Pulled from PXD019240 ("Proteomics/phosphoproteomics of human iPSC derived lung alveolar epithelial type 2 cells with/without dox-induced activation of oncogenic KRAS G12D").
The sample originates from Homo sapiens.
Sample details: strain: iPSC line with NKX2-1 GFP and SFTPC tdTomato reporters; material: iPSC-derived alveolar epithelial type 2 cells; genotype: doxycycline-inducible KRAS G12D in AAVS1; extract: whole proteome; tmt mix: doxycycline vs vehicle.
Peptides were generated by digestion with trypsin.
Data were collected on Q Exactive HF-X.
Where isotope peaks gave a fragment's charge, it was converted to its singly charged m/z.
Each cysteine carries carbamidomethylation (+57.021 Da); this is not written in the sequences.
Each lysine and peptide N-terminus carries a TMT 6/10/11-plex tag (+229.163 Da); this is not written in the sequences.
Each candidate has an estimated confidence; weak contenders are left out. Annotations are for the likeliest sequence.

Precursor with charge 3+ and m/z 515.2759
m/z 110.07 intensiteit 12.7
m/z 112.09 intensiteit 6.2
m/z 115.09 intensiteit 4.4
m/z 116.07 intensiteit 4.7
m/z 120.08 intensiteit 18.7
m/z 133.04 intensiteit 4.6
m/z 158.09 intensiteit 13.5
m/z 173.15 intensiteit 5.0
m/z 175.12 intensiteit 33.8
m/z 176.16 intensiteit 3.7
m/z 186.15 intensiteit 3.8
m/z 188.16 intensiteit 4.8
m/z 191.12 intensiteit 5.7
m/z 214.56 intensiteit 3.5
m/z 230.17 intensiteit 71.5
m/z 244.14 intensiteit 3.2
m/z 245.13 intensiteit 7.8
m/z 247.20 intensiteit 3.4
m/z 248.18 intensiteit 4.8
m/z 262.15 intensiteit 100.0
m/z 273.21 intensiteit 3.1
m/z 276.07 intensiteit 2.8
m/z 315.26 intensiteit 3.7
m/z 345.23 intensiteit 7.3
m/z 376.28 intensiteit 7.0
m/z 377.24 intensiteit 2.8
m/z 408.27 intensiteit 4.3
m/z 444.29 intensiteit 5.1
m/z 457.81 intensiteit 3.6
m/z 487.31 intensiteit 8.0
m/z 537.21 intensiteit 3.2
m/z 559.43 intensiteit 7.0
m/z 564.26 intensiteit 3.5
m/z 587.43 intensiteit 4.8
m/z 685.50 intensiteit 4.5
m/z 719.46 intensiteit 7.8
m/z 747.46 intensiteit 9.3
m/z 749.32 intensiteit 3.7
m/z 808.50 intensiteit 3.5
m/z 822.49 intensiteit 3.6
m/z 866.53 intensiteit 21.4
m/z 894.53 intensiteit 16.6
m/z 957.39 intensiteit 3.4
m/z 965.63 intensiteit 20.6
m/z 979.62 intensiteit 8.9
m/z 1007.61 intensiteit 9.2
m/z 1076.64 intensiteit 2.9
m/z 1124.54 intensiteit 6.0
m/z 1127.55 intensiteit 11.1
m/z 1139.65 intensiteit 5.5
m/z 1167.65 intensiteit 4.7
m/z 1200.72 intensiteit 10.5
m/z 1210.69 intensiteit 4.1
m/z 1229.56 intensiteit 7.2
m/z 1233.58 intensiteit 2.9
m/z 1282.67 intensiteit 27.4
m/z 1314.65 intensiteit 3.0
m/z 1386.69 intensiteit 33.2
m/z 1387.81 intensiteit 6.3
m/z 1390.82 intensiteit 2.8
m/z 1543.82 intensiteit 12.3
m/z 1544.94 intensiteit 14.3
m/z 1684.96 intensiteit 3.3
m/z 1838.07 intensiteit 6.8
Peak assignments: R-NH3 immonium at 112.09, F immonium at 120.08, C(cam) immonium at 133.04, y1-NH3 at 158.09, y1 at 175.12, tag ion at 230.17, y2-H2O at 244.14, y2-NH3 at 245.13, y2 at 262.15, internal CD at 276.07, y4 at 537.21, a1 at 559.43, b1 at 587.43, a2 at 719.46, b2 at 747.46, a3 at 866.53, b3 at 894.53, y7 at 957.39, a4 at 979.62, b4 at 1007.61, a5 at 1139.65, b5 at 1167.65, b6 at 1282.67, p at 1543.82
Top hit: KCFLCDSR - 90%; KCFICDSR - 5%
I/L variants: identical fragment masses.
Calculated mass: 1542.8052 Da | Mass error: +0.4 ppm | Intensity explained: 61% | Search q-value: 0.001 | Neutral mass: 1542.806 Da